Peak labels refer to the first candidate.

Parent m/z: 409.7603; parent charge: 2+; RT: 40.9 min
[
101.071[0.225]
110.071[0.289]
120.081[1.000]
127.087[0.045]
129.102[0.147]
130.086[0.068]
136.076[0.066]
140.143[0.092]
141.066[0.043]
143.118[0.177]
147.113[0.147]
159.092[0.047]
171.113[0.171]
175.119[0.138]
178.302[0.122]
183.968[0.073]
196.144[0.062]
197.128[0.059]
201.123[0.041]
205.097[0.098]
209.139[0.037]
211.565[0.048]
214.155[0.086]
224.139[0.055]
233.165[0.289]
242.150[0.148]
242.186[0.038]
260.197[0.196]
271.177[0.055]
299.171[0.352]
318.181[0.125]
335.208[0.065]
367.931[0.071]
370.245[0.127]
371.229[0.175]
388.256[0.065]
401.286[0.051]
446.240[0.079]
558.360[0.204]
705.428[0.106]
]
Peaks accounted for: Imm-Q at 101.071, Imm-F at 120.081, y1-H2O at 129.102, y1-NH3 at 130.086, int GL-CO at 143.118, y1 at 147.113, int GL at 171.113, int FG at 205.097, int LQ-CO at 214.155, a2 at 233.165, int LQ at 242.150, y2-H2O at 242.186, y2 at 260.197, int GLQ at 299.171, b3 at 318.181, y3-H2O at 370.245, y3-NH3 at 371.229, y3 at 388.256, int FGLQ at 446.240, y5 at 558.360, y6 at 705.428
Peptide: LFGLQLK (prob. 0.99)
Modified residues: none; Theoretical neutral mass: 817.5062 Da; Mass error: -0.2 ppm; Backbone bonds with an ion: 6 of 6; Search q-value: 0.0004; Taxon: Scylla paramamosain; Observed mass: 817.506 Da

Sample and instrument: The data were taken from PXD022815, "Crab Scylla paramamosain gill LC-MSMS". The specimen is from Scylla paramamosain. Protease used: trypsin. Recorded with HCD fragmentation (instrument: Orbitrap Fusion Lumos).